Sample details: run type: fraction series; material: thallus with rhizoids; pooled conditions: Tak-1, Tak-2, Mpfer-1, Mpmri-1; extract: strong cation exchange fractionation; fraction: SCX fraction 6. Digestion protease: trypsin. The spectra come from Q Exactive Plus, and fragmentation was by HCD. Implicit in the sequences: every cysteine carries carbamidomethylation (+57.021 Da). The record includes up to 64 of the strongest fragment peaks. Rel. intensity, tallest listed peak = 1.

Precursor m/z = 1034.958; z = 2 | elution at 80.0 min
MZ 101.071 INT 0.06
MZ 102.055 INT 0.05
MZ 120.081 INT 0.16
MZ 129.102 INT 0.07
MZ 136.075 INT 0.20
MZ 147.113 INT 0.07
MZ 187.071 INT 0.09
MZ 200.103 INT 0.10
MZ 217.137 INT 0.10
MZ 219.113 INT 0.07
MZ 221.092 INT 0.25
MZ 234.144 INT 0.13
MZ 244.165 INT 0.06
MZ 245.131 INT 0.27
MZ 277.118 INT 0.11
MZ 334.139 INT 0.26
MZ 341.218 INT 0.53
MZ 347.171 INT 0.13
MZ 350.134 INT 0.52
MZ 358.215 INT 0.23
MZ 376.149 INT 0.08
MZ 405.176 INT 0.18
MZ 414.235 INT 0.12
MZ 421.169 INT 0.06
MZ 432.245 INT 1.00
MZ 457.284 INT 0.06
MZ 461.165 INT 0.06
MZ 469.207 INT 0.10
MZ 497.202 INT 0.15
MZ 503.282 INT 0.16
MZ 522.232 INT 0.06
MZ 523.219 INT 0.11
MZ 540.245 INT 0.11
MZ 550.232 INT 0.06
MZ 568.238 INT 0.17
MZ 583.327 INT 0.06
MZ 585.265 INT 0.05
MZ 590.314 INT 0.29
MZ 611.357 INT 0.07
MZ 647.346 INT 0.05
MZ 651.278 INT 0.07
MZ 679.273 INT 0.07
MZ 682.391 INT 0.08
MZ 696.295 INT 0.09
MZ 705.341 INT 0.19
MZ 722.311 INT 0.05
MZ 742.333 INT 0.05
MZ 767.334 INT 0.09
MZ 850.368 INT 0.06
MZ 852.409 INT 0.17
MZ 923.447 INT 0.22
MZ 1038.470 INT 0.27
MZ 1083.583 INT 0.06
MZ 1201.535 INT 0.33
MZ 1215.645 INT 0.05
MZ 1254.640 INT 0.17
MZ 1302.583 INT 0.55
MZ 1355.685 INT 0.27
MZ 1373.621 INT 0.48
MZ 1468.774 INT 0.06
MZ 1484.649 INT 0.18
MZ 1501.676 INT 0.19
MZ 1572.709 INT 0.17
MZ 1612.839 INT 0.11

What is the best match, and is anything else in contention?
YGEFAQATYDAFDSAPTSK
Match confidence: 99%
Also possible: none close

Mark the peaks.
{"432.245": "y4", "1302.583": "y12", "350.134": "b3", "1373.621": "y13", "1201.535": "y11", "590.314": "y6", "1038.470": "y10", "334.139": "int. GEF", "221.092": "b2", "923.447": "y9", "136.075": "Y immonium", "1501.676": "y14", "705.341": "y7", "1484.649": "y14-NH3", "405.176": "int. GEFA", "1572.709": "y15", "852.409": "y8", "568.238": "b5", "503.282": "y5", "120.081": "F immonium", "497.202": "b4", "234.144": "y2", "347.171": "int. FAQ", "414.235": "y4-H2O", "540.245": "a5", "277.118": "int. EF", "200.103": "int. AQ", "469.207": "a4", "696.295": "b6", "767.334": "b7", "187.071": "int. GE", "147.113": "y1", "219.113": "int. FA", "129.102": "y1-H2O", "679.273": "b6-NH3", "850.368": "b8-H2O", "421.169": "int. AFDS", "550.232": "b5-H2O", "101.071": "Q immonium", "102.055": "E immonium", "742.333": "y14-H2O 2+"}
Likely co-fragmented peptide: MIIVGSITGNSNTVAGNVPPK [z=2] - y2 244.165, b2 245.131, y3 341.218, b3 358.215, b4 457.284, y7 682.391, y11 1083.583, y13 1254.640, y14 1355.685, y15 1468.774